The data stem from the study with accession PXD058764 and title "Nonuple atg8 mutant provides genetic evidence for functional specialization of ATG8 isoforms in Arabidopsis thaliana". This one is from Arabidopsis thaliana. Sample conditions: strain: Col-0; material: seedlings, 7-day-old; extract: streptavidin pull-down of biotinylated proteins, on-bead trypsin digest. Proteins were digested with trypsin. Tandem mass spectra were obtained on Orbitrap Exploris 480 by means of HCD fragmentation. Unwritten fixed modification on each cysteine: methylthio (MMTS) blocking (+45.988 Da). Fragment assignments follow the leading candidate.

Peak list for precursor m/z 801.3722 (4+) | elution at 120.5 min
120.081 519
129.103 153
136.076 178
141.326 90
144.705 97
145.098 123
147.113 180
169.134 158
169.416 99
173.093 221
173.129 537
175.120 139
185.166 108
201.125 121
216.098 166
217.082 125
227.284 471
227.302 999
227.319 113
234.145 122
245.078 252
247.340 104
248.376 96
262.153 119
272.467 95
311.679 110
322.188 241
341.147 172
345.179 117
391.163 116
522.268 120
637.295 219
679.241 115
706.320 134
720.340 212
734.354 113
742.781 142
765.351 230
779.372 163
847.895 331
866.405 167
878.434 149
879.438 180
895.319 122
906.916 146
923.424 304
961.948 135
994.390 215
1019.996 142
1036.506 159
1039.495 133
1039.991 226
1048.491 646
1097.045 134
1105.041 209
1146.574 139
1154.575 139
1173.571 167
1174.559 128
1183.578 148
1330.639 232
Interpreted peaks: 175.120 -> y1 +R, 322.188 -> y2 +F, 522.268 -> y4 +AE, 637.295 -> y5 +D, 765.351 -> y6 +Q, 866.405 -> y7 +T, 923.424 -> y8 +G, 1036.506 -> y9 +L, 1183.578 -> y10 +F, 1330.639 -> y11 +F, 734.354 -> y12(2+) +H, 1019.996 -> y17(2+), 1048.491 -> y18(2+) +G, 1105.041 -> y19(2+) +I, 1154.575 -> y20(2+) +V, 173.093 -> b2 +TA, 679.241 -> b6, 895.319 -> b8 +SE, 994.390 -> b9 +V, 961.948 -> y16-NH3(2+), 1039.495 -> y18-H2O(2+), 1039.991 -> y18-NH3(2+), 145.098 -> a2, 173.129 -> LS-CO internal, 201.125 -> LS internal, 216.098 -> NT internal, 217.082 -> SE internal, 245.078 -> DE internal, 120.081 -> imm(F)
Hits:
1) TADECLSEVIGVQNTEHFFLGTQDAEFR - 0.90
PTMs: only the fixed ones
Chemical formula: C138H208N36O48S2
Monoisotopic mass: 3201.4383 Da
Intensity explained: 52%
Residues whose order the peaks leave open: T1-A2, D3-L6, S7-E8, V12-E16, A25-E26